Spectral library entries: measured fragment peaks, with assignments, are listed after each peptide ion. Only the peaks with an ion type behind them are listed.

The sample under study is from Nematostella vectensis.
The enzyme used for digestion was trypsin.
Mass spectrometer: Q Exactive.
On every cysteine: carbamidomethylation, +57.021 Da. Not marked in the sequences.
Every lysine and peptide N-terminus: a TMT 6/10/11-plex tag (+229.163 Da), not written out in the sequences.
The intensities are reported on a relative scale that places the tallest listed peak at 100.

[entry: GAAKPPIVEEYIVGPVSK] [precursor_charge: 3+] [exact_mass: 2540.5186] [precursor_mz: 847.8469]
mz	intensity	label
1883.0947	7	b14
1826.0724	7	b13
1756.0001	5	y14
1727.0049	31	b12
1699.0078	5	a12
1613.9237	84	b11
1585.9282	23	a11
1450.8607	100	b10
1422.8657	18	a10
1349.7413	4	y10
1321.8182	40	b9
1293.8223	5	a9
1220.7086	4	y9
1192.7761	26	b8
1164.7808	6	a8
1093.7076	43	b7
1091.6633	6	y8
1065.7150	28	a7
928.5982	12	y7
883.5735	7	b5
815.5147	48	y6
786.5206	44	b4
758.5239	9	a4
716.4473	91	y5
665.3469	4	internal-PPIVEE
659.4266	47	y4
562.3752	6	y3
536.3037	4	internal-PPIVE
463.3060	45	y2
429.2652	4	b3
407.2640	3	internal-PPIV
376.2742	37	y1
287.1903	3	b1
230.1692	76	intact tag
155.0810	6	internal-GP
136.0751	12	Y immonium
Chance of being right: 0.99

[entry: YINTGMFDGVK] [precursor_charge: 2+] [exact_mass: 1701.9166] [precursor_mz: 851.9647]
mz	intensity	label
1327.6521	5	b10
1310.6935	11	y10
1299.6558	3	a10
1228.5813	8	b9
1197.6107	11	y9
1171.5619	27	b8
1153.5514	2	b8-H2O
1083.5698	8	y8
1056.5333	4	b7
982.5198	10	y7
925.5026	4	y6
909.4686	8	b6
881.4738	4	a6
794.4600	8	y5
721.4054	8	b4
693.4139	4	a4
647.3896	8	y4
620.3588	13	b3
532.3644	54	y3
506.3164	18	b2
478.3219	6	a2
475.3431	4	y2
393.2326	44	b1
376.2746	48	y1
365.2377	16	a1
230.1696	100	intact tag
136.0754	6	Y immonium
120.0808	6	F immonium
Chance of being right: 0.99

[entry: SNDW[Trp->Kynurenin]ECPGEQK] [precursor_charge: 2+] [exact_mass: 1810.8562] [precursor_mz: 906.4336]
mz	intensity	label
1495.6652	3	y10
1436.5903	7	b10
1381.6204	4	y9
1308.5350	13	b9
1280.5387	4	a9
1266.5959	19	y8
1249.5699	11	y8-NH3
1179.4882	5	b8
1076.5217	9	y7
1058.5131	3	y7-H2O
1025.4172	28	b6
997.4222	20	a6
947.4796	29	y6
930.4523	3	y6-NH3
865.3869	33	b5
837.3915	13	a5
787.4490	66	y5
769.4381	2	y5-H2O
736.3444	17	b4
690.3966	7	y4
633.3755	6	y3
546.2709	57	b3
504.3331	28	y2
487.3067	4	y2-NH3
431.2443	9	b2
403.2490	3	a2
376.2749	34	y1
317.2014	13	b1
289.2067	5	a1
230.1697	100	intact tag
Chance of being right: 0.90

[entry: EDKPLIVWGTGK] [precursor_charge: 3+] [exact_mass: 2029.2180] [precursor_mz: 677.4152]
mz	intensity	label
1672.0107	4	y11
1556.9879	14	y10
1496.8829	7	b9
1439.8632	6	b8
1411.8673	6	a8
1253.7838	61	b7
1225.7876	11	a7
1199.7339	6	y9
1154.7155	100	b6
1126.7214	32	a6
1041.6318	63	b5
1013.6357	40	a5
989.5947	6	y7
928.5488	9	b4
876.5113	24	y6
831.4953	20	b3
777.4429	50	y5
591.3643	56	y4
534.3435	14	y3
474.2382	28	b2
433.2960	19	y2
376.2745	12	y1
359.2120	5	b1
230.1695	57	intact tag
211.1435	4	internal-PL
183.1485	5	internal-PL-CO
159.0912	15	W immonium
Chance of being right: 0.99